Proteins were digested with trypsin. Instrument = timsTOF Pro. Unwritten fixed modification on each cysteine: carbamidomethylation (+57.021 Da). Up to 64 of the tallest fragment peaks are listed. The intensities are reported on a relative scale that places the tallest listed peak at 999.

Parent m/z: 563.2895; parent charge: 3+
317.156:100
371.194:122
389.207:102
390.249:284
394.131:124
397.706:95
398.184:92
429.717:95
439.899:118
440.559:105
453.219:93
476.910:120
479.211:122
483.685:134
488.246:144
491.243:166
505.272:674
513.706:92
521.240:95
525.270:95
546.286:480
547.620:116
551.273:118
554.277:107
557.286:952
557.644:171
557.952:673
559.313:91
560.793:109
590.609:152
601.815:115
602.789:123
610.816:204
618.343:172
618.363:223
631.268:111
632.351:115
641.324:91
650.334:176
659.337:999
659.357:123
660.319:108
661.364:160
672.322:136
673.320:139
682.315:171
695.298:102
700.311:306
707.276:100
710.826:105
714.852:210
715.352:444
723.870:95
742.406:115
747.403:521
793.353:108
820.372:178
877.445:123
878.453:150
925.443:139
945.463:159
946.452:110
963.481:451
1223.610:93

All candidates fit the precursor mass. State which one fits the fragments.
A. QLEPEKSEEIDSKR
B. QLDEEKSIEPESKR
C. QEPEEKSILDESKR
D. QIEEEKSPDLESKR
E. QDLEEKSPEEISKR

Answer: A (QLEPEKSEEIDSKR). Matching b and y ions: 10 for A, 3 for B, 2 for C, 5 for D and 2 for E.

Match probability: 99%
Peak labels:
659.337 → y11(2+)
557.286 → precursor-H2O(3+)
505.272 → y4
747.403 → y6
546.286 → y9(2+)
963.481 → y8
715.352 → y12-NH3(2+)
390.249 → y3
618.363 → y5
714.852 → y12-H2O(2+)
610.816 → y10(2+)
650.334 → y11-H2O(2+)
945.463 → y8-H2O
488.246 → y4-NH3
371.194 → b3
601.815 → y10-H2O(2+)
946.452 → y8-NH3
397.706 → b7-H2O(2+)
429.717 → y7-H2O(2+)
723.870 → y12(2+)